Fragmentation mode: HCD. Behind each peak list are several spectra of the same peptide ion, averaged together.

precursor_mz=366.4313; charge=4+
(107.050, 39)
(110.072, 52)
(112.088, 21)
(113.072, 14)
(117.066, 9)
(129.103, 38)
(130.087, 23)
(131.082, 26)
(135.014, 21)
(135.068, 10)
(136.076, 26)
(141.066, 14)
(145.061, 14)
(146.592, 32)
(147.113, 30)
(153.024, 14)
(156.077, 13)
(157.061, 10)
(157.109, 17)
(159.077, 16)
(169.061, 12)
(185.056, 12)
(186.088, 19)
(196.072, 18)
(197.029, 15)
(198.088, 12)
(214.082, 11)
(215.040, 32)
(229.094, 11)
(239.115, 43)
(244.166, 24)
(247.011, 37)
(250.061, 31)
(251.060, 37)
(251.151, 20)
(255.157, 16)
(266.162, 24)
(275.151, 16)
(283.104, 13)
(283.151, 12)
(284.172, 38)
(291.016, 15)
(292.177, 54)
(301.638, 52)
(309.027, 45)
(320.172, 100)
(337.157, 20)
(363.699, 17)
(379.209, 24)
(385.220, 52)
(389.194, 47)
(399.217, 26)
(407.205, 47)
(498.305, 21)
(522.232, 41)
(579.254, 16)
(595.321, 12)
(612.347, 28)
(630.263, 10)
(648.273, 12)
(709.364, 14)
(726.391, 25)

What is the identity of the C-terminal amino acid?
Residue: lysine (K).

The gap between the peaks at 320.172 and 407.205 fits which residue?
That is a gap of 87.033, so it matches serine (S) (residue mass 87.032).

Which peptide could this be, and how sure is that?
{"RYSDGSANNLTHK": "high, 99%"}

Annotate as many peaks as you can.
147.113  y1+ +K
284.172  y2+ +H
385.220  y3+ +T
498.305  y4+ +L
612.347  y5+ +N
726.391  y6+ +N
363.699  y6++
399.217  y7++ +A
320.172  b2+ +RY
407.205  b3+ +S
522.232  b4+ +D
579.254  b5+ +G
129.103  y1-H2O+
130.087  y1-NH3+
266.162  y2-H2O+
595.321  y5-NH3+
709.364  y6-NH3+
389.194  b3-H2O+
648.273  b6-H2O+
292.177  a2+
379.209  a3+
117.066  internal-GS-CO
131.082  internal-SA-CO
141.066  internal-SA-H2O
145.061  internal-GS
159.077  internal-SA
186.088  internal-AN
229.094  internal-NN
239.115  internal-TH
110.072  immonium H
112.088  immonium R-NH3
136.076  immonium Y

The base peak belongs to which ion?
What appears at m/z 320.172 is b2+, namely the first 2 residues (RY), charge 1+.